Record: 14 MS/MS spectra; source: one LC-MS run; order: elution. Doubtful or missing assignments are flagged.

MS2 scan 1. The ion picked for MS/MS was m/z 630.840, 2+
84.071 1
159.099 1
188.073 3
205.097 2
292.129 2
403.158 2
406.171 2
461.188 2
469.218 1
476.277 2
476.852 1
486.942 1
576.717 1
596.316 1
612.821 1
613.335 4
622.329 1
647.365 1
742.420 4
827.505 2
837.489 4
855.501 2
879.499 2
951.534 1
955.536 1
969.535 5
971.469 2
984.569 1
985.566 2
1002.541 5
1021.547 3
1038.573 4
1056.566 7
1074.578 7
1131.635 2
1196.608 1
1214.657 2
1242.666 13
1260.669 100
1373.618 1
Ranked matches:
1. EEARKKINSW, probability 0.99
Chemical formula: C55H89N17O17
Peak assignments: 1260.669 is precursor, 1056.566 is b9, 969.535 is b8, 837.489 is b7-H2O, 1038.573 is b9-H2O, 742.420 is b6, 827.505 is a7, 855.501 is b7, 985.566 is y8-NH3, 205.097 is y1, 406.171 is y3, 292.129 is y2, 1131.635 is y9, 476.277 is b8-H2O++, 596.316 is b5-H2O, 951.534 is b8-H2O, 622.329 is precursor-NH3++, 984.569 is y8-H2O

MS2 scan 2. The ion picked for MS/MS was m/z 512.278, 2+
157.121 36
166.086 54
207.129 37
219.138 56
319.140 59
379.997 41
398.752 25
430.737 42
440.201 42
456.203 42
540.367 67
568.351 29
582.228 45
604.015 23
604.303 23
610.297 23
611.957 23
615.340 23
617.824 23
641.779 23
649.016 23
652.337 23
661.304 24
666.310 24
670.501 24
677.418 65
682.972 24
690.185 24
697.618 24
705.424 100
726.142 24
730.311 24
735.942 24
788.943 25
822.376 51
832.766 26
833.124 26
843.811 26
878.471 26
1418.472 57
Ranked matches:
1. AIRNLHHY, probability 0.35
2. none of these, probability 0.65
Peak assignments: 705.424 is b6, 677.418 is a6, 319.140 is y2, 219.138 is b4-H2O++, 456.203 is y3, 568.351 is b5, 666.310 is y5-NH3

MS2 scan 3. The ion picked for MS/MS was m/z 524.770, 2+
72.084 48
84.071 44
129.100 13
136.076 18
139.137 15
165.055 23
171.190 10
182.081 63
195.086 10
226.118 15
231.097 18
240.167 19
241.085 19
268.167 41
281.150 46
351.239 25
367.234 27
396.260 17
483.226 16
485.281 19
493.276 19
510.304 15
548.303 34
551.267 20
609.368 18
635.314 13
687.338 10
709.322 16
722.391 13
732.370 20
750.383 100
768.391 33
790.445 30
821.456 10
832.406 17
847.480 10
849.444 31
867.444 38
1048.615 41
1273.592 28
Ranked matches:
1. EENKPGIVY, probability 0.99
Chemical formula: C47H73N11O16
Peak assignments: 750.383 is b7-H2O, 182.081 is y1, 281.150 is y2, 268.167 is int PGI, 867.444 is b8, 548.303 is y5, 768.391 is b7, 849.444 is b8-H2O, 790.445 is y7, 367.234 is int PGIV, 241.085 is b2-H2O, 231.097 is a2, 136.076 is Y immonium, 396.260 is int KPGI, 483.226 is b4-H2O

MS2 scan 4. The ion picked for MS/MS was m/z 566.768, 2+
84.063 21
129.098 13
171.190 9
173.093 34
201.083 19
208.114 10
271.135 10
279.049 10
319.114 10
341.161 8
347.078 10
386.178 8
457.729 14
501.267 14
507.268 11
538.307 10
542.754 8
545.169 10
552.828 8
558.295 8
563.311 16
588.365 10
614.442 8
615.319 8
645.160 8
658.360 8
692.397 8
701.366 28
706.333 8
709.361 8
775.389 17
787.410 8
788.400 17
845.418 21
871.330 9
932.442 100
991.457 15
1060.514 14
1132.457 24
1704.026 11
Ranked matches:
1. AESGSSLRYY, probability 0.90
Chemical formula: C49H73N13O18
Peak assignments: 932.442 is y8, 173.093 is a2, 701.366 is y5, 845.418 is y7, 201.083 is b2, 788.400 is b8, 457.729 is y8-H2O++, 386.178 is b8-NH3++

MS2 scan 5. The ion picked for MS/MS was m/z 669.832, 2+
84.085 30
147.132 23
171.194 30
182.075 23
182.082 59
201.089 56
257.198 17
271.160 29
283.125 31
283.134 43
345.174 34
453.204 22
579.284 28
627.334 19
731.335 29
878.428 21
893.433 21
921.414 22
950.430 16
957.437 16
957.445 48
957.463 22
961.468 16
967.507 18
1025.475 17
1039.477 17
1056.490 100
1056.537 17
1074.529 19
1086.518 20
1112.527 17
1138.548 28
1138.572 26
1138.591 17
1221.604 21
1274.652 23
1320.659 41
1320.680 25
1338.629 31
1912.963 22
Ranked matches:
1. AELM(ox)NRPEVTY, probability 0.90
Chemical formula: C57H91N15O20S
Peak assignments: 182.082 is y1, 201.089 is b2, 957.445 is b8, 283.125 is y2, 1338.629 is precursor, 579.284 is b10++, 1138.548 is y9, 878.428 is y7, 1039.477 is b9-NH3, 1025.475 is y8, 961.468 is y8-CH4SO

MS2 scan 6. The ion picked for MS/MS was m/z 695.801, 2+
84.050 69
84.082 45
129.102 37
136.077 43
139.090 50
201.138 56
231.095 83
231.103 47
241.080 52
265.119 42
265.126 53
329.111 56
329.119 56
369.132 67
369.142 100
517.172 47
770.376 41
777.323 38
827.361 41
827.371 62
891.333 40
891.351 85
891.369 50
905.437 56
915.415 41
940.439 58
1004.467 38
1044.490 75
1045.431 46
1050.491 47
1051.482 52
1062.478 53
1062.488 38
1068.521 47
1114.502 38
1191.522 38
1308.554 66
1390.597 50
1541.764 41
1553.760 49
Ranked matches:
1. EEQLNRYEM(ox)Y, probability 0.99
Chemical formula: C59H87N15O22S
Peak assignments: 369.142 is b3-H2O, 231.095 is a2, 1044.490 is b8-H2O, 827.371 is y6-CH4SO, 329.119 is y2, 241.080 is b2-H2O, 891.369 is y6, 1390.597 is precursor, 1068.521 is y8-CH4SO, 136.077 is Y immonium, 265.119 is y2-CH4SO, 915.415 is b7-H2O, 770.376 is b6, 1062.488 is b8, 1191.522 is b9-H2O, 777.323 is y5, 1114.502 is y8-H2O, 1004.467 is y7

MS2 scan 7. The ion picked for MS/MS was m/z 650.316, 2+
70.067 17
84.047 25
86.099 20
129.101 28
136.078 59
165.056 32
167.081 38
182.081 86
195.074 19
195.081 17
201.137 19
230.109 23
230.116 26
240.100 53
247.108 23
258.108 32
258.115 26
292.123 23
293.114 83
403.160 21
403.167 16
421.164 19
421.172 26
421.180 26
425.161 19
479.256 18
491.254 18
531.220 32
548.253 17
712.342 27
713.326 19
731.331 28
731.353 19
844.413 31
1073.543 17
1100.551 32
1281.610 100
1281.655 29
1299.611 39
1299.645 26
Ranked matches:
1. QEYQKALQEY, probability 0.90
Chemical formula: C58H86N14O20
Peak assignments: 182.081 is y1, 293.114 is y2-H2O, 136.078 is Y immonium, 240.100 is b2-H2O, 531.220 is b4-H2O, 1100.551 is b9-H2O, 258.108 is b2, 844.413 is b7-NH3, 731.331 is b6-NH3, 421.172 is b3, 230.116 is a2, 403.160 is b3-H2O, 86.099 is L/I immonium

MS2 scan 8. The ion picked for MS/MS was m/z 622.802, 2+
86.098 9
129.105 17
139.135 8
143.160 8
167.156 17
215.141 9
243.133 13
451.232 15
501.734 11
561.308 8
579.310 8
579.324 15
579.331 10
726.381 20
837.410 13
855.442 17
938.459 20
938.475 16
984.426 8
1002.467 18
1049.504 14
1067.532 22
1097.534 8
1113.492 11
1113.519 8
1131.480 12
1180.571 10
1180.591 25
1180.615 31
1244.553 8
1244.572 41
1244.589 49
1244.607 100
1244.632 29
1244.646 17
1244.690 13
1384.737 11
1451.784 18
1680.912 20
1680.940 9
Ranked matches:
1. LEM(ox)EFKERF, probability 0.99
Chemical formula: C56H85N13O17S
Peak assignments: 1244.589 is precursor, 726.381 is y5, 1002.467 is y7, 855.442 is y6, 938.475 is y7-CH4SO, 579.324 is y4, 451.232 is y3, 837.410 is y6-H2O, 243.133 is b2, 1113.492 is y8-H2O, 501.734 is y7++, 215.141 is a2, 86.098 is L/I immonium, 561.308 is y4-H2O

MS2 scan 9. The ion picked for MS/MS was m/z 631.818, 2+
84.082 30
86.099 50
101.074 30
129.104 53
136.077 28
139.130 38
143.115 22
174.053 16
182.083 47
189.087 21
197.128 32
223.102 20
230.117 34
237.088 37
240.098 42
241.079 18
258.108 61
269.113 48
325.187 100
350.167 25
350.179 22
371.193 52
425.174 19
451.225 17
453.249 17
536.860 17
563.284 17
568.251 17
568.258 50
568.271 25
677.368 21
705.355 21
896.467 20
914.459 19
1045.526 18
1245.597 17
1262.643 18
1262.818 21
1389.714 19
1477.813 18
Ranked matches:
1. QEIPVQPTTSY, probability 0.99
Chemical formula: C56H87N13O20
Peak assignments: 325.187 is int PVQ, 258.108 is b2, 371.193 is b3, 568.258 is y5, 269.113 is y2, 182.083 is y1, 240.098 is b2-H2O, 230.117 is a2, 136.077 is Y immonium, 677.368 is b6-H2O, 241.079 is b2-NH3, 451.225 is b4-NH3

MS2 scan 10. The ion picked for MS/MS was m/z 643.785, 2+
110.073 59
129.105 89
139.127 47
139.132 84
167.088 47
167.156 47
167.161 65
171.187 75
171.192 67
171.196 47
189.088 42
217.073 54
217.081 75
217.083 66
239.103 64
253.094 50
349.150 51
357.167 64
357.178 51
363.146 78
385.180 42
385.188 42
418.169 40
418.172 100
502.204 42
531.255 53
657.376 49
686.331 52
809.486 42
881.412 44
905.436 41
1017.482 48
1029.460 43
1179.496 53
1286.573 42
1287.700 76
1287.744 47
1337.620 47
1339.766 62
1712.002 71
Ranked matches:
1. SEIENLM(ox)SQGY, probability 0.90
Chemical formula: C53H83N13O22S
Peak assignments: 217.081 is b2, 239.103 is y2, 686.331 is b6, 349.150 is y3-H2O, 189.088 is a2

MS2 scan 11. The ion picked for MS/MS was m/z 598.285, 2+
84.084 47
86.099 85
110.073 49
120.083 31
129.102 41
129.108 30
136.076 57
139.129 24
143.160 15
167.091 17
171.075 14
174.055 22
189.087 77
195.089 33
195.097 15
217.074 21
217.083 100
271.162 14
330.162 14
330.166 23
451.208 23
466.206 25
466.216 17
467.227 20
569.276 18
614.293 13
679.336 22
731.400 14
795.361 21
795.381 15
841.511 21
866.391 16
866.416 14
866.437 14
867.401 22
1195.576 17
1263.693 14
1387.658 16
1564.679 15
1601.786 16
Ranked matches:
1. SELATEVHFY, probability 0.90
Chemical formula: C55H78N12O18
Peak assignments: 217.083 is b2, 86.099 is L/I immonium, 189.087 is a2, 136.076 is Y immonium, 110.073 is H immonium, 120.083 is F immonium, 466.206 is y3, 330.166 is b3, 795.361 is y6, 467.227 is int TEVH, 866.416 is y7

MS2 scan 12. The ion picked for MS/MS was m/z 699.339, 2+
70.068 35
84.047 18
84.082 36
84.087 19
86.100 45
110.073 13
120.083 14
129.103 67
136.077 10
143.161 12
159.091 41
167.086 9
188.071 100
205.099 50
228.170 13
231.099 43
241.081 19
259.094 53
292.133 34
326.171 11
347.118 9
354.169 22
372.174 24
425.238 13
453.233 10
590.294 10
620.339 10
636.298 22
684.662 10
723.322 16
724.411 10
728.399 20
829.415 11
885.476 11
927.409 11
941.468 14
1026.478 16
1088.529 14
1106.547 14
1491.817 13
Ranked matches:
1. EEIVKFTGSDSW, probability 0.90
Chemical formula: C63H92N14O22
Peak assignments: 259.094 is b2, 205.099 is y1, 231.099 is a2, 159.091 is W immonium, 84.082 is K-NH3 immonium, 292.133 is y2, 372.174 is b3, 354.169 is b3-H2O, 728.399 is b6-H2O, 241.081 is b2-H2O, 1026.478 is y9, 120.083 is F immonium, 1088.529 is b10-H2O, 1106.547 is b10, 228.170 is int VK, 927.409 is y8, 453.233 is b4-H2O

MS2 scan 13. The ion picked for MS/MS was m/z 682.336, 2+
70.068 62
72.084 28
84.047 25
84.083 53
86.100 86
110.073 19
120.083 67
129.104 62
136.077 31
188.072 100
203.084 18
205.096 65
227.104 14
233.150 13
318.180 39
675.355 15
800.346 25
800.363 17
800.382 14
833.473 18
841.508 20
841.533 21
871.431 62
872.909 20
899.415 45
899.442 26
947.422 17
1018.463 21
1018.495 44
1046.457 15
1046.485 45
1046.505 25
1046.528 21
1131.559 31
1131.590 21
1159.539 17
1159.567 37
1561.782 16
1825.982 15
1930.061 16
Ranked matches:
1. VEDERGNVFLW, probability 0.90
Chemical formula: C62H90N16O19
Peak assignments: 205.096 is y1, 1046.485 is b9, 899.415 is b8, 1018.495 is a9, 318.180 is y2, 1159.567 is b10, 800.346 is b7

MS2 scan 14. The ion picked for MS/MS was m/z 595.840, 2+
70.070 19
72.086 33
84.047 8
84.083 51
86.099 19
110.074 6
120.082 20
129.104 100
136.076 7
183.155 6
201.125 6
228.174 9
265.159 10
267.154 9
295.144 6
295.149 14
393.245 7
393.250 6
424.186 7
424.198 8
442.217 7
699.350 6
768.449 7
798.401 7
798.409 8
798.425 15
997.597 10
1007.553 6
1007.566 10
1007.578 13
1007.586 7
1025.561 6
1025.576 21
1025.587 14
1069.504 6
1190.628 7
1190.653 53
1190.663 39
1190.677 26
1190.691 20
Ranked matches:
1. KEFFFVKVF, probability 0.90
Chemical formula: C63H87N11O12
Peak assignments: 1190.663 is precursor, 120.082 is F immonium, 798.425 is b6, 1025.587 is b8, 265.159 is y2, 997.597 is a8, 1007.566 is b8-H2O, 699.350 is b5, 393.250 is y3

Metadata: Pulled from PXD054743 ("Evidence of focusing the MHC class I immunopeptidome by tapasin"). This sample is of Homo sapiens origin. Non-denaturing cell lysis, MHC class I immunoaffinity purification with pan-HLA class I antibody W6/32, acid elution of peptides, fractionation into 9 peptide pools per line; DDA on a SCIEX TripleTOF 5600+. Sample details: strain: LCL 721.220; material: B-lymphoblast cell line; genotype: HLA-B*44:02 with tapasin; extract: MHC class I immunoaffinity purified peptides, acid eluted; fraction: 1. Protease digestion: not performed. Run on TripleTOF 5600.